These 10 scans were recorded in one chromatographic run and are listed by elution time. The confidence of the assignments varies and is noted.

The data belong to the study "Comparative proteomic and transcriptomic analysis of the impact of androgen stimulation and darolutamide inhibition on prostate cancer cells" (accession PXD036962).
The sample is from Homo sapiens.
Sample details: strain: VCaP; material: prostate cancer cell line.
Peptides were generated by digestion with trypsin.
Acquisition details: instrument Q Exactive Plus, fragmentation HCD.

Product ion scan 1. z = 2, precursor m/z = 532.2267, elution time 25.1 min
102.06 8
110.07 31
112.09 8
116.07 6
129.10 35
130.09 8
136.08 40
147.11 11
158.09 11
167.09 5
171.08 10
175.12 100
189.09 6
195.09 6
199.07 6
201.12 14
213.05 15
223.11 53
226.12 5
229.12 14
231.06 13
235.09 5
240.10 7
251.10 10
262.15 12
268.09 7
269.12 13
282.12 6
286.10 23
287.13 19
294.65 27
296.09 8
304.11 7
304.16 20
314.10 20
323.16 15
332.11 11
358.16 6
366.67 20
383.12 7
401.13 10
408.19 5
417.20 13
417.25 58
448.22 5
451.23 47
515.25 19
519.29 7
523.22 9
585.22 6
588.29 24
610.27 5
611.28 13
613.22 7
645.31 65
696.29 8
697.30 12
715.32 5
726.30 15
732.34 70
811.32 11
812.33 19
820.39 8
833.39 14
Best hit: [Formyl]-SDTSGHFER
Confidence: fairly high
Peak annotations: 102.06: imm(E) | 110.07: imm(H) | 112.09: imm(R-NH3) | 158.09: y1-NH3 | 171.08: int. TS-H2O | 175.12: y1 | 189.09: int. TS | 213.05: b2-H2O | 231.06: b2 | 282.12: int. SGH | 287.13: y2-NH3 | 294.65: y4^2 | 304.11: a3 | 304.16: y2 | 314.10: b3-H2O | 323.16: y5^2 | 332.11: b3 | 358.16: y6-NH3^2 | 366.67: y6^2 | 401.13: b4-H2O | 408.19: y7-H2O^2 | 417.20: y7^2 | 451.23: y3 | 523.22: parent-H2O^2 | 585.22: a6 | 588.29: y4 | 613.22: b6 | 645.31: y5 | 715.32: y6-NH3 | 732.34: y6 | 833.39: y7

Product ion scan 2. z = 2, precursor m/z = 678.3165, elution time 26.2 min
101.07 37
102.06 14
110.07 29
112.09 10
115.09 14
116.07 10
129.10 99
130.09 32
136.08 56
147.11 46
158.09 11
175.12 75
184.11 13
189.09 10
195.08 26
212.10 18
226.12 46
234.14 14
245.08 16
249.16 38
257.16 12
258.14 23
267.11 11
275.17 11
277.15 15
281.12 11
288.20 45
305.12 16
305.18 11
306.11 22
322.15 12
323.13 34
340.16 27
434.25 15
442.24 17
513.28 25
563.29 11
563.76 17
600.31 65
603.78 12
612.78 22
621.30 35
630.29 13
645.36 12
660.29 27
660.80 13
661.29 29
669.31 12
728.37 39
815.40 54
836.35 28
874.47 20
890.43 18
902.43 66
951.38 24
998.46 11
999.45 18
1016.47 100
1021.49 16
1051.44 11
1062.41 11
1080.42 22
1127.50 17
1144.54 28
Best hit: NPQNSSQSAD[Dehydrated]GLR
Confidence: fairly high
Peak annotations: 101.07: imm(Q) | 112.09: imm(R-NH3) | 158.09: y1-NH3 | 175.12: y1 | 184.11: a2 | 195.08: b2-NH3 | 212.10: b2 | 226.12: int. PQ | 288.20: y2 | 322.15: b3-H2O | 323.13: b3-NH3 | 340.16: b3 | 442.24: y4 | 513.28: y5 | 563.76: y11-H2O^2 | 600.31: y6 | 612.78: y12-NH3^2 | 621.30: y12^2 | 669.31: parent-H2O^2 | 728.37: y7 | 815.40: y8 | 902.43: y9 | 998.46: y10-H2O | 999.45: y10-NH3 | 1016.47: y10 | 1127.50: y11-NH3 | 1144.54: y11

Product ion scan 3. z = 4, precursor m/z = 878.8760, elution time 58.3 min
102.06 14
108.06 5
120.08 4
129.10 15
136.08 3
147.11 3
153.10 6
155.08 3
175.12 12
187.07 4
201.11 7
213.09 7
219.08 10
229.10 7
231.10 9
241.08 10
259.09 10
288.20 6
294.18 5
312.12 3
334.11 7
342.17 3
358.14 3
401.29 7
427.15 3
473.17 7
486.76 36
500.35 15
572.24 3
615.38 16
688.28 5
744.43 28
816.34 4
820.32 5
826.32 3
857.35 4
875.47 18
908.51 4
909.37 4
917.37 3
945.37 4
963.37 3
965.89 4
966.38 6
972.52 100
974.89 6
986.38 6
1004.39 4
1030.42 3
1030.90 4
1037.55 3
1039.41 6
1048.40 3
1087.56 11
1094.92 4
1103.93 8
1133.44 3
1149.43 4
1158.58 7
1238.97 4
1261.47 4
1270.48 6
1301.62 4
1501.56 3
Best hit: EEADGNKMEEEEGAKGEDEEM[Oxidation]ADPMEDVIIR isolated at M+1
Confidence: high
Peak annotations: 102.06: a1 | 175.12: y1 | 187.07: int. AD | 201.11: int. PM-CO | 213.09: int. DP | 219.08: int. M[Oxidation]A | 229.10: int. PM | 231.10: a2 | 241.08: b2-H2O | 259.09: b2 | 288.20: y2 | 312.12: b3-H2O | 334.11: int. M[Oxidation]AD | 358.14: int. PME | 401.29: y3 | 427.15: b4-H2O | 473.17: int. DPME | 486.76: y8^2 | 500.35: y4 | 615.38: y5 | 744.43: y6 | 857.35: b8-H2O | 875.47: y7 | 917.37: b17^2 | 965.89: b18-H2O^2 | 966.38: b26^3 | 972.52: y8 | 974.89: b18^2 | 986.38: b9-H2O | 1004.39: b9 | 1030.90: b19-NH3^2 | 1039.41: b19^2 | 1087.56: y9 | 1094.92: b20-H2O^2 | 1103.93: b20^2 | 1133.44: b10 | 1158.58: y10 | 1261.47: b23-H2O^2 | 1270.48: b23^2 | 1501.56: b14-H2O

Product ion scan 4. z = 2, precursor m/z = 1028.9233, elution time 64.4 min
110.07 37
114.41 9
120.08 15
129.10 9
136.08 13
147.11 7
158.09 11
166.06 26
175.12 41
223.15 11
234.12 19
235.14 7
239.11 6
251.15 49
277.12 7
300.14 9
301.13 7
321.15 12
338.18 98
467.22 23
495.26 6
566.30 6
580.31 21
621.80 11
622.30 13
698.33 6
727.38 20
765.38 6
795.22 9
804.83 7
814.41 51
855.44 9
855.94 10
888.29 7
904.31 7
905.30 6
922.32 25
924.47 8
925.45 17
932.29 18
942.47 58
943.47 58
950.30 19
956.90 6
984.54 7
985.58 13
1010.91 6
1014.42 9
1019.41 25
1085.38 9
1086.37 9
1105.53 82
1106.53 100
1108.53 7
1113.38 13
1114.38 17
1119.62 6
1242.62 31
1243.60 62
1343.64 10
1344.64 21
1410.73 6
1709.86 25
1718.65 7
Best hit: GSSCFECTHYQSFLEYR
Confidence: fairly high
Peak annotations: 110.07: imm(H) | 120.08: imm(F) | 136.08: imm(Y) | 158.09: y1-NH3 | 175.12: y1 | 239.11: int. TH | 277.12: int. FE | 301.13: int. HY | 321.15: y2-NH3 | 338.18: y2 | 467.22: y3 | 580.31: y4 | 621.80: y9^2 | 622.30: y9^2 13C | 727.38: y5 | 814.41: y6 | 942.47: y7 | 943.47: y7 13C | 956.90: y15^2 | 1105.53: y8 | 1106.53: y8 13C | 1343.64: y10

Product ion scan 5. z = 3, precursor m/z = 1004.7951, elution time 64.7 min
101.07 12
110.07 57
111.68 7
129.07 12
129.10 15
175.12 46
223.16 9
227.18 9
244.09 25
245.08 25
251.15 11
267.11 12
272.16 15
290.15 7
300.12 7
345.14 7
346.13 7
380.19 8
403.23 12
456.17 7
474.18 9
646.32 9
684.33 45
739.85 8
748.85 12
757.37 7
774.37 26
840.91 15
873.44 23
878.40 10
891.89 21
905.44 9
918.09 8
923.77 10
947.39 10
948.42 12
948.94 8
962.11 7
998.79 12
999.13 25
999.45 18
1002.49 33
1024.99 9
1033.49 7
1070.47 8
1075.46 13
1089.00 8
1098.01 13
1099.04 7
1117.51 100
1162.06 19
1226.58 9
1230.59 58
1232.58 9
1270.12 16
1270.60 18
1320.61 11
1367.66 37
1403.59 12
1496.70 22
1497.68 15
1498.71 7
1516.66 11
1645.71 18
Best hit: GADETSEKEQQEAIEHIDEVQNEIDR
Confidence: high
Peak annotations: 101.07: a2 | 110.07: imm(H) | 129.07: b2 | 175.12: y1 | 223.16: int. HI-CO | 244.09: b3 | 245.08: int. DE | 251.15: int. HI | 267.11: int. EH | 290.15: y2 | 346.13: int. DET | 380.19: int. IEH | 403.23: y3 | 456.17: b5-H2O | 474.18: b5 | 646.32: y5 | 684.33: y11^2 | 739.85: y12-H2O^2 | 748.85: y12^2 | 774.37: y6 | 840.91: y14^2 | 873.44: y7 | 891.89: b16^2 | 905.44: y15^2 | 923.77: y23^3 | 947.39: b9 | 948.42: b17^2 | 998.79: parent-H2O^3 | 999.13: parent-NH3^3 | 1002.49: y8 | 1024.99: y17-NH3^2 | 1033.49: y17^2 | 1070.47: b19^2 | 1075.46: b10 | 1089.00: y18-H2O^2 | 1098.01: y18^2 | 1117.51: y9 | 1162.06: y19^2 | 1226.58: y20^2 | 1230.59: y10 | 1270.12: y21^2 | 1320.61: y22^2 | 1367.66: y11 | 1403.59: b13 | 1496.70: y12 | 1516.66: b14 | 1645.71: b15

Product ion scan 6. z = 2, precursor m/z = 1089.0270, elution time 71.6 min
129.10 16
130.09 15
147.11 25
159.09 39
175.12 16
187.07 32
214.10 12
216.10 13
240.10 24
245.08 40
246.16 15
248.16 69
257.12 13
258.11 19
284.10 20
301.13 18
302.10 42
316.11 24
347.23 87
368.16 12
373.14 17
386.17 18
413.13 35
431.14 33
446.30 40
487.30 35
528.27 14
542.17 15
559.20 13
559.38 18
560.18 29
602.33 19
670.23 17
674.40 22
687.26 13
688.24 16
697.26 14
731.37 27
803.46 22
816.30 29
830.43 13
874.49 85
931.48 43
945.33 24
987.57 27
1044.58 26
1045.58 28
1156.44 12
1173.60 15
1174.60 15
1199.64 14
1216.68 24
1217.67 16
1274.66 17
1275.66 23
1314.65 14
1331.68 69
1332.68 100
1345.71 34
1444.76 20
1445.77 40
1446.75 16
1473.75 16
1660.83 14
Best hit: WNTDN[Deamidated]TLGTEITVEDQLAR
Confidence: fairly high
Also possible: WNTDNTLGTEITVEDQLAR isolated at M+1 (very low)
Peak annotations (top candidate): 159.09: imm(W) | 175.12: y1 | 246.16: y2 | 284.10: b2-NH3 | 301.13: b2 | 373.14: int. EDQ | 487.30: y4 | 602.33: y5 | 731.37: y6 | 830.43: y7 | 931.48: y8 | 1044.58: y9 | 1045.58: y9 13C | 1173.60: y10 | 1174.60: y10 13C | 1274.66: y11 | 1275.66: y11 13C | 1314.65: y12-NH3 | 1331.68: y12 | 1332.68: y12 13C | 1444.76: y13 | 1660.83: y15

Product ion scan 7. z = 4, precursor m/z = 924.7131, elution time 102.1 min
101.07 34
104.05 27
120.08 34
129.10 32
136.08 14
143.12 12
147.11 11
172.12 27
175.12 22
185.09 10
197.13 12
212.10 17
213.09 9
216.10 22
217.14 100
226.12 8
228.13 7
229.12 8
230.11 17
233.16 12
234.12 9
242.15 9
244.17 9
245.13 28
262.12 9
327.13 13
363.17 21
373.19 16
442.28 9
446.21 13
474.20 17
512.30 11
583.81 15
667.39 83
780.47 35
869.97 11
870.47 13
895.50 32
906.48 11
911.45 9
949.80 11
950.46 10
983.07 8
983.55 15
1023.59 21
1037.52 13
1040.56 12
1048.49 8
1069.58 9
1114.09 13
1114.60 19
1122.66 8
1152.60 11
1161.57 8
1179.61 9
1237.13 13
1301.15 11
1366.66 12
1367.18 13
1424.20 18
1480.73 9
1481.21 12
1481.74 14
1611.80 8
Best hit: MIQTNFIDMENMFDLLKEETEVKDLPGAGPLR isolated at M+1
Confidence: fairly high
Also possible: MIQTNFIDMEN[Deamidated]MFDLLKEETEVKDLPGAGPLR (very low)
Peak annotations (top candidate): 101.07: imm(Q) | 104.05: imm(M) | 120.08: imm(F) | 175.12: y1 | 212.10: int. QT-H2O | 216.10: int. TN | 217.14: a2 | 226.12: int. PGA | 229.12: int. ID | 230.11: int. QT | 234.12: int. NF-CO | 242.15: int. IQ | 245.13: b2 | 262.12: int. NF | 363.17: int. TNF | 373.19: b3 | 442.28: y4 | 512.30: y10^2 | 667.39: y7 | 780.47: y8 | 869.97: y16^2 | 870.47: y16^2 13C | 895.50: y9 | 911.45: y24^3 | 949.80: y25^3 | 983.07: y18^2 | 1023.59: y10 | 1040.56: y19^2 | 1114.09: y20^2 | 1114.60: y20^2 13C | 1122.66: y11 | 1179.61: y21^2 | 1301.15: y23^2 | 1424.20: y25^2 | 1480.73: y26^2

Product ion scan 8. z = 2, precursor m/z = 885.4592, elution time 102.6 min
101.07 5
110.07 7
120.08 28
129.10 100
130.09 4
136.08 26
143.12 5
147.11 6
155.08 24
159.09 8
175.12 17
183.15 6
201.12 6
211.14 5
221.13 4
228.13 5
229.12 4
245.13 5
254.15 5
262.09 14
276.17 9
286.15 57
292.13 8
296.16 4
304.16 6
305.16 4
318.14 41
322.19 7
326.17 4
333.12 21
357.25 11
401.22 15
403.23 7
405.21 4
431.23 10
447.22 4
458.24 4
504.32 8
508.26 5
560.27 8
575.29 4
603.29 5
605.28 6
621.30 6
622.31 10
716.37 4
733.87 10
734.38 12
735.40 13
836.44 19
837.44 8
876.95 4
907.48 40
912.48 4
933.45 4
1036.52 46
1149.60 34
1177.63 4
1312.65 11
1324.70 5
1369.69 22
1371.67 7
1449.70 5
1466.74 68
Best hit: [Formyl]-FKPGYLEATLNWFR
Confidence: fairly high
Also possible: FK[Formyl]PGYLEATLNWFR (very low)
Peak annotations (top candidate): 120.08: imm(F) | 136.08: imm(Y) | 155.08: int. PG | 159.09: imm(W) | 175.12: y1 | 228.13: int. LN | 276.17: a2 | 286.15: b2-H2O | 304.16: b2 | 305.16: y2-NH3 | 318.14: int. PGY | 322.19: y2 | 401.22: b3 | 431.23: int. PGYL | 458.24: b4 | 508.26: y3 | 560.27: int. PGYLE | 603.29: b5-H2O | 605.28: y4-NH3 | 621.30: b5 | 622.31: y4 | 716.37: b6-H2O | 733.87: y12^2 | 734.38: b6 | 735.40: y5 | 836.44: y6 | 876.95: parent-NH3^2 | 907.48: y7 | 1036.52: y8 | 1149.60: y9 | 1312.65: y10 | 1369.69: y11 | 1449.70: y12-NH3 | 1466.74: y12

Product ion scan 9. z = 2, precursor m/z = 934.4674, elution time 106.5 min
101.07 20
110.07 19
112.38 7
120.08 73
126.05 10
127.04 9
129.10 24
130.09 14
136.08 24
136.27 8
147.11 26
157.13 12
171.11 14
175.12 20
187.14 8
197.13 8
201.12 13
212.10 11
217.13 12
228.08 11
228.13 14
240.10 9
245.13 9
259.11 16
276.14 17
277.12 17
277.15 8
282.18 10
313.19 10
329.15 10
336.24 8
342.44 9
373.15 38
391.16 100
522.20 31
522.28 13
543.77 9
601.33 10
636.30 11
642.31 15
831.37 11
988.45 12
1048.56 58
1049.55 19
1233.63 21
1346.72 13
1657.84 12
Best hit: [Formyl]-FTNMLGQPGSTALDLFK
Confidence: low
Peak annotations: 101.07: imm(Q) | 120.08: imm(F) | 129.10: y1-H2O | 130.09: y1-NH3 | 147.11: y1 | 171.11: int. LG | 259.11: b2-H2O | 277.12: b2 | 277.15: y2-NH3 | 373.15: b3-H2O | 391.16: b3 | 522.20: b4 | 522.28: y4 | 1048.56: y10 | 1233.63: y12 | 1346.72: y13

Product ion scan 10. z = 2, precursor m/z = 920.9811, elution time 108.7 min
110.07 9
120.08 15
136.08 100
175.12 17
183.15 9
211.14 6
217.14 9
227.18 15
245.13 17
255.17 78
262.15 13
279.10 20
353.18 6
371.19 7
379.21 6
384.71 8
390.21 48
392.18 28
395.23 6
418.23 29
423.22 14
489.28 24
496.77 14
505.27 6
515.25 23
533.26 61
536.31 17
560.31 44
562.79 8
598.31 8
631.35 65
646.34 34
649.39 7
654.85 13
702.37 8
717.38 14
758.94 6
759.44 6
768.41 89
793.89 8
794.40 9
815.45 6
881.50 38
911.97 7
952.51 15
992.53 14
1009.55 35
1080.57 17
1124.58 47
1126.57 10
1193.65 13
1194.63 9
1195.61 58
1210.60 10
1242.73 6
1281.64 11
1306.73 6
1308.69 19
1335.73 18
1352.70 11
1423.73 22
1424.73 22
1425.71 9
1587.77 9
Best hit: [Formyl]-LLYDLADQLHAAVGASR
Confidence: fairly high
Peak annotations: 110.07: imm(H) | 136.08: imm(Y) | 175.12: y1 | 227.18: a2 | 255.17: b2 | 262.15: y2 | 279.10: int. YD | 379.21: int. QLH | 384.71: y8^2 | 390.21: y4 | 392.18: int. LYD | 418.23: b3 | 489.28: y5 | 496.77: y10-NH3^2 | 505.27: y10^2 | 515.25: b4-H2O | 533.26: b4 | 560.31: y6 | 562.79: y11^2 | 598.31: y12^2 | 631.35: y7 | 646.34: b5 | 654.85: y13^2 | 717.38: b6 | 768.41: y8 | 793.89: y15^2 | 794.40: y15^2 13C | 881.50: y9 | 911.97: parent-H2O^2 | 992.53: y10-NH3 | 1009.55: y10 | 1124.58: y11 | 1195.61: y12 | 1210.60: b10 | 1281.64: b11 | 1308.69: y13 | 1352.70: b12 | 1423.73: y14 | 1424.73: y14 13C